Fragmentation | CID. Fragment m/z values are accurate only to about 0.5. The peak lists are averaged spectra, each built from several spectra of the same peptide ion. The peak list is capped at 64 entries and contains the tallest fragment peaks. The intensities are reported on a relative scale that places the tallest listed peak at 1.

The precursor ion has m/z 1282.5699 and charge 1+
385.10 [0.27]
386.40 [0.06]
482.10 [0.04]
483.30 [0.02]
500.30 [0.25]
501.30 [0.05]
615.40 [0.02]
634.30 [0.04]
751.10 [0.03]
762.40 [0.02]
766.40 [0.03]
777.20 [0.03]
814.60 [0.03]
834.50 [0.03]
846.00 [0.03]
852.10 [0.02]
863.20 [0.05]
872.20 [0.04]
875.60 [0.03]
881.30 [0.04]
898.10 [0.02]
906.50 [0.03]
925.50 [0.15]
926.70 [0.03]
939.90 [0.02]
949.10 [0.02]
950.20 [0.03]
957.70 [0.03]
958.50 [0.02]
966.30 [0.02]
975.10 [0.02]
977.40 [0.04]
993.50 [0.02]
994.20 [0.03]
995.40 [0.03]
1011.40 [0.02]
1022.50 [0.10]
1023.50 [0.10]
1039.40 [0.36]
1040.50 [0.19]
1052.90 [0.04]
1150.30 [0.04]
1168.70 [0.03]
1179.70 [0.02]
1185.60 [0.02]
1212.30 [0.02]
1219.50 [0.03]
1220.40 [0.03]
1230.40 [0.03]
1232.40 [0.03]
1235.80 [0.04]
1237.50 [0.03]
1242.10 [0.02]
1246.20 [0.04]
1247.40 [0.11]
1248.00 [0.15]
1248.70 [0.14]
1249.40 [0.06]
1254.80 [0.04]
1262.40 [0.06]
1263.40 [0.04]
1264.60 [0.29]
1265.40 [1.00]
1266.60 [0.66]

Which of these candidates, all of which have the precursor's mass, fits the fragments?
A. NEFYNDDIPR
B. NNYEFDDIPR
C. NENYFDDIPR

Chosen: C (NENYFDDIPR).

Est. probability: 99%
Explained peaks: 385.10 [y3], 500.30 [y4], 501.30 [y4 13C], 925.50 [y7], 1022.50 [y8-NH3], 1039.40 [y8], 1040.50 [y8 13C], 1264.60 [prec-H2O], 1265.40 [prec-NH3]